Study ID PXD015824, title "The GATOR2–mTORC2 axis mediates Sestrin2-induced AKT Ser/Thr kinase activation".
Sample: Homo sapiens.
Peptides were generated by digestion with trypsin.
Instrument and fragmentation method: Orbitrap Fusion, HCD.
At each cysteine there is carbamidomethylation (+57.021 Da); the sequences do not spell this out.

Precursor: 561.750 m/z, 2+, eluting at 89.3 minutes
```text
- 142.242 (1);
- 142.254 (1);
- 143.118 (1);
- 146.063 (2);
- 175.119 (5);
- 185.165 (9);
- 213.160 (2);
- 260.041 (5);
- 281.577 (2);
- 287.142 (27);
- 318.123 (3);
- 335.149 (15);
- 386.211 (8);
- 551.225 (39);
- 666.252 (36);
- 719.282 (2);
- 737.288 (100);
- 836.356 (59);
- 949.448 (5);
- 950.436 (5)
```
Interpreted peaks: 175.119 y(1) +R | 335.149 y(2) +C | 551.225 y(4) +SE | 666.252 y(5) +D | 737.288 y(6) +A | 836.356 y(7) +V | 949.448 y(8) +I | 287.142 b(2) +(ac)-MI | 386.211 b(3) +V | 318.123 y(2)-17 | 719.282 y(6)-18 | 146.063 a(1) | 185.165 int IV-28 | 213.160 int IV
Peptide: (ac)-MIVADSECR
Est. probability: 99%
Modifications: acetylation on the N-terminus
Formula: C44H75N13O17S2
Theoretical neutral mass: 1121.4845 Da
Matched intensity: 95%
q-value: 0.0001
From protein: Sestrin-2 (SESN2, P58004)
Location: 1-9
Observed mass: 1121.485 Da